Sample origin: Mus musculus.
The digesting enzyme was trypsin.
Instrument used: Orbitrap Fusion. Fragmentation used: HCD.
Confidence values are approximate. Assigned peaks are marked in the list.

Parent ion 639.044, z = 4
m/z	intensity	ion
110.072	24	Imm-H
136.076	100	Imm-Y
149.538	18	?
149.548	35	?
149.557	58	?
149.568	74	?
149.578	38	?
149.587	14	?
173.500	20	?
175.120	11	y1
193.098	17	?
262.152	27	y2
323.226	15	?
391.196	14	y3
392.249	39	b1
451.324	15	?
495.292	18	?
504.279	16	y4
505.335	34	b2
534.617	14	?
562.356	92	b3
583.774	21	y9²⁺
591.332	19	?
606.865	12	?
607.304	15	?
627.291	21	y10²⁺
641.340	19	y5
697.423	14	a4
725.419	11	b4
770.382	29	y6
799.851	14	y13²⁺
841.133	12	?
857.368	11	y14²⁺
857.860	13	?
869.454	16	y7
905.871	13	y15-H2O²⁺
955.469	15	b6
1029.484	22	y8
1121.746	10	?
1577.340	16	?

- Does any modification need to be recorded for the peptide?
  Yes, the peptide bears a TMTpro tag on the N-terminus and carbamidomethylation on C12.

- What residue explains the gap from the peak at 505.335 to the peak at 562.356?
  A gap of 57.021 fits glycine (G), residue mass 57.021.

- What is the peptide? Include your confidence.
  (+304.21)-SIGYDDTDESHC(+57.02)VEHIESR [0.99]